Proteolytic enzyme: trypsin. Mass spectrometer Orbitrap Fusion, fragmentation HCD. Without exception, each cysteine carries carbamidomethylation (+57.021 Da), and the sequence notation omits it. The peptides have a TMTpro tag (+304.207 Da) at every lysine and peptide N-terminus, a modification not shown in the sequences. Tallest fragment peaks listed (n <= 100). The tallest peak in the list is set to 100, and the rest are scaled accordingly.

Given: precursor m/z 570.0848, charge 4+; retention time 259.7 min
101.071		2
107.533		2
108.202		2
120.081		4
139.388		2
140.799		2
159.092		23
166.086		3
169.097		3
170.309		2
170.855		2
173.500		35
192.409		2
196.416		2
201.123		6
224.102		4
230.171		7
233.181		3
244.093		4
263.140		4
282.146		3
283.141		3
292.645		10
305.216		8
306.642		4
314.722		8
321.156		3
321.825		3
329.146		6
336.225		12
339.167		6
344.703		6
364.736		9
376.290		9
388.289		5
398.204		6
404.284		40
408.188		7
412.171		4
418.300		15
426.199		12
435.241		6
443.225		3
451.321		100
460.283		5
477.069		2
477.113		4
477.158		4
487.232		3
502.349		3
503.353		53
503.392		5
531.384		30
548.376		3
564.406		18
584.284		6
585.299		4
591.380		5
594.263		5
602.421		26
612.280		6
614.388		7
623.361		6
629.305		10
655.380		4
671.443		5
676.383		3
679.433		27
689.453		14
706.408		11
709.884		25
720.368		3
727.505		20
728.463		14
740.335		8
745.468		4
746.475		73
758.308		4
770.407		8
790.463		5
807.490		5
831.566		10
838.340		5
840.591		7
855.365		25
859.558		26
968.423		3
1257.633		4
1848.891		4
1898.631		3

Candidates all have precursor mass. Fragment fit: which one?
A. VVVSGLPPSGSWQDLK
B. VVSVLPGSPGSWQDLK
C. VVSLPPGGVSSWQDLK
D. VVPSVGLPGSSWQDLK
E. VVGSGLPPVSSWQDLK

A fits best.

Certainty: secure, 99%
Peak annotations: [(101.071, "Q immonium"), (159.092, "W immonium"), (244.093, "int QD"), (282.146, "int PPS"), (305.216, "intact tag"), (329.146, "int PSGS"), (339.167, "int PPSG"), (376.290, "a1"), (404.284, "b1"), (426.199, "int PPSGS"), (451.321, "y1"), (503.353, "b2"), (564.406, "y2"), (602.421, "b3"), (612.280, "int PPSGSW"), (671.443, "b4-18"), (679.433, "y3"), (689.453, "b4"), (709.884, "y10^2"), (728.463, "b5-18"), (746.475, "b5"), (790.463, "y4-17"), (807.490, "y4"), (831.566, "a6"), (859.558, "b6")]